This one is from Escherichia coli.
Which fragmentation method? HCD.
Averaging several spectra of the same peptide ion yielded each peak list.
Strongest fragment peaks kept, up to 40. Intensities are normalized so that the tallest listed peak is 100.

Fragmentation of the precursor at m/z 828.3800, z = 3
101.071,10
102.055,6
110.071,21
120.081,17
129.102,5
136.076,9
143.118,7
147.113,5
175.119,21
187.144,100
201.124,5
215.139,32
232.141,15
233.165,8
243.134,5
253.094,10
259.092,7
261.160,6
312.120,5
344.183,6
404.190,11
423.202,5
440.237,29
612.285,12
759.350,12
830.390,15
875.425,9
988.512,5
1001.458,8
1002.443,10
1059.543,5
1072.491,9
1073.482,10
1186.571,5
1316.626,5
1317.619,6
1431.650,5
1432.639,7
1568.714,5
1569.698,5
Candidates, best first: {"TLEEAEAAVHDMLAGN[+0.9840]AFGDAGHR": "99%"}
Modified residues: deamidation on N16 | Theoretical neutral mass: 2482.1183 Da | Matched intensity: 71% | Bond coverage: 13 of 23 | Protein match: Phosphoribosylamine--glycine ligase (purD, P15640)
Fragment matches:
mz,ion
102.055,imm. E
110.071,imm. H
120.081,imm. F
175.119,y1
187.144,a2
215.139,b2
243.134,internal-LE
253.094,internal-HD
259.092,internal-EE
344.183,b3
423.202,internal-AVHD
440.237,y4
612.285,y6
759.350,y7
830.390,y8
1002.443,y10
1073.482,y11
1186.571,y12
1317.619,y13
1432.639,y14
1569.698,y15